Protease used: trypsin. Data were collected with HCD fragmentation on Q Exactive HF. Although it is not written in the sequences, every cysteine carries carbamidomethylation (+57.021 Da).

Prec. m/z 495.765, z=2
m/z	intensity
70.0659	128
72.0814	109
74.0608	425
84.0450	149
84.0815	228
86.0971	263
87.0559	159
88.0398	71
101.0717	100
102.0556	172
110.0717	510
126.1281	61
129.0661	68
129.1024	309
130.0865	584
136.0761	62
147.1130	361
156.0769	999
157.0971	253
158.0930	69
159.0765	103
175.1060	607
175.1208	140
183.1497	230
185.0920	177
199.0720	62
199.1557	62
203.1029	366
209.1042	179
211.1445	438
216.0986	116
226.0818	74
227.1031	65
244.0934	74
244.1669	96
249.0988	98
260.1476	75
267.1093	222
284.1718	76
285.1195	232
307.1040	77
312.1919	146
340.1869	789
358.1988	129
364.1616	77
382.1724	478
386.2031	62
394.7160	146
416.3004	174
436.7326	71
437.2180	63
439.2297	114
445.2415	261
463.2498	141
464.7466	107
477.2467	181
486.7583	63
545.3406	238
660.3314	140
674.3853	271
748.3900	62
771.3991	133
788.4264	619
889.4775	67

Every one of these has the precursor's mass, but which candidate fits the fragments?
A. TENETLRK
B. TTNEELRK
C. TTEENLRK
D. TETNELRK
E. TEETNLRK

B, i.e. TTNEELRK.

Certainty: 99%
Fragment matches:
- y1+ +K, 147.11
- y3+ +LR, 416.30
- y4+ +E, 545.34
- y5+ +E, 674.39
- y6+ +N, 788.43
- y6++, 394.72
- y7+ +T, 889.48
- y7++, 445.24
- b2+ +TT, 203.10
- y1-H2O+, 129.10
- y1-NH3+, 130.09
- y6-NH3+, 771.40
- y6-NH3++, 386.20
- y7-NH3++, 436.73
- b2-H2O+, 185.09
- a1+, 74.06
- a2+, 175.11
- precursor-H2O++, 486.76
- E-H2O immonium, 84.05
- K-NH3 immonium, 84.08
- L/I immonium, 86.10
- N immonium, 87.06
- E immonium, 102.06